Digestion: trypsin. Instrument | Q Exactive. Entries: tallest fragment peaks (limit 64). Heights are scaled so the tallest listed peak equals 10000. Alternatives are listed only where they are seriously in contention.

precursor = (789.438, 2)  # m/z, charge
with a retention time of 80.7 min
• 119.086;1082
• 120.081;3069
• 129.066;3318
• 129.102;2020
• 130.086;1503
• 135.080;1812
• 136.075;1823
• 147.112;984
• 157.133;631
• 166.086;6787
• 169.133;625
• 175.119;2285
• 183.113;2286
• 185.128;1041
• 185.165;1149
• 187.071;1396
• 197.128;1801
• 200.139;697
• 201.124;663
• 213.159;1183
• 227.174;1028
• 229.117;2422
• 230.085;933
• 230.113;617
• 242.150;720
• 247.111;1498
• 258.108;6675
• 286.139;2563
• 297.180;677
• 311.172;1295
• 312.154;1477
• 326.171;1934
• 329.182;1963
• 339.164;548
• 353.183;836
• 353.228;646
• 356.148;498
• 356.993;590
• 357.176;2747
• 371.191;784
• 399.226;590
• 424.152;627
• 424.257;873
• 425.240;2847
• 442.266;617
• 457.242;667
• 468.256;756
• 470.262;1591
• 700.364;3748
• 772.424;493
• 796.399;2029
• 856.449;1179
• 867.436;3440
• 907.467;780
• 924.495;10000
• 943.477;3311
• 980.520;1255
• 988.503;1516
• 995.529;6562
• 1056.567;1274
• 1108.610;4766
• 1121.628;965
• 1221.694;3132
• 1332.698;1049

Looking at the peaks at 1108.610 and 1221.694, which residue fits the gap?
The observed gap, 113.084, agrees with the residue mass of leucine or isoleucine (L/I), 113.084.

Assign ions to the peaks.
m/z 120.081: imm. F
m/z 129.066: b2
m/z 129.102: y1-H2O
m/z 130.086: y1-NH3
m/z 136.075: imm. Y
m/z 147.112: y1
m/z 157.133: int. LA-CO
m/z 169.133: int. PV-CO
m/z 185.128: int. LA
m/z 185.165: int. VL-CO
m/z 187.071: int. GE
m/z 197.128: int. PV
m/z 201.124: int. EV-CO
m/z 213.159: int. VL
m/z 227.174: int. LL
m/z 229.117: int. EV
m/z 230.113: a3
m/z 258.108: b3
m/z 286.139: int. GEV
m/z 329.182: a4
m/z 339.164: b4-H2O
m/z 353.228: int. PVR
m/z 357.176: b4
m/z 399.226: int. GEVL
m/z 442.266: a5
m/z 457.242: y3
m/z 468.256: int. PVRD
m/z 470.262: b5
m/z 907.467: y7-NH3
m/z 924.495: y7
m/z 995.529: y8
m/z 1108.610: y9
m/z 1121.628: b11
m/z 1221.694: y10

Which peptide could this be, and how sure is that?
AGEVLLAPVRDYFK
Chance of being right: 99%
Looks chimeric with: VM(+15.99)FEISGVPEEVAR [z=2] - y1 175.119, b2 247.111, y6 700.364, y8 856.449, y9 943.477, y10 1056.567